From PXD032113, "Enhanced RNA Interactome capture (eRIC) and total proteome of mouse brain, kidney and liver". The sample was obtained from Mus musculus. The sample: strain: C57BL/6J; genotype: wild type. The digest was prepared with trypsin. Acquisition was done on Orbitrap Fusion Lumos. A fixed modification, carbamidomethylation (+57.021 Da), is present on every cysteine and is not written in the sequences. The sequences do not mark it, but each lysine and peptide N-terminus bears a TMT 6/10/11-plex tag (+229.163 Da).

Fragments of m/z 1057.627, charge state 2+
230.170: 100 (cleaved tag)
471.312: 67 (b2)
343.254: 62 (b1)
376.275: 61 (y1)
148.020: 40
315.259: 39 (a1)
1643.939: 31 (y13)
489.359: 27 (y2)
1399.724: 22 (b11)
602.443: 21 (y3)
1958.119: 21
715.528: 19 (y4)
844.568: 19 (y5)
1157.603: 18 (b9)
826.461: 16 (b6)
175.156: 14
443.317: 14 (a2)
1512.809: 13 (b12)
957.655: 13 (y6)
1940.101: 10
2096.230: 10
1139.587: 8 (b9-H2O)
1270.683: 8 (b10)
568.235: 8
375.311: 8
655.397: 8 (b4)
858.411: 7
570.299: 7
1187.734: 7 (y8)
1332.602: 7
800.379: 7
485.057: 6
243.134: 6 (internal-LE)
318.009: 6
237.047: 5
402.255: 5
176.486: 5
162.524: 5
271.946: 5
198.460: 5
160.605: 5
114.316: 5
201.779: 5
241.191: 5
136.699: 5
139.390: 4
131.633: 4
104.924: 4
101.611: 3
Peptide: IQPSGNTETLELLIK
Certainty: firm
Chemical formula: C89[13C]8H166N20[15N]2O29
Calculated monoisotopic mass: 2113.2400 Da
Explained intensity: 72%
Backbone bonds with an ion: 11 of 14
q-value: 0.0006
Protein: Poly(A) RNA polymerase, mitochondrial (Mtpap, Q9D0D3)
Species: Mus musculus
Order not fixed by the main ion series: P3-S4, G5-N6, E8-T9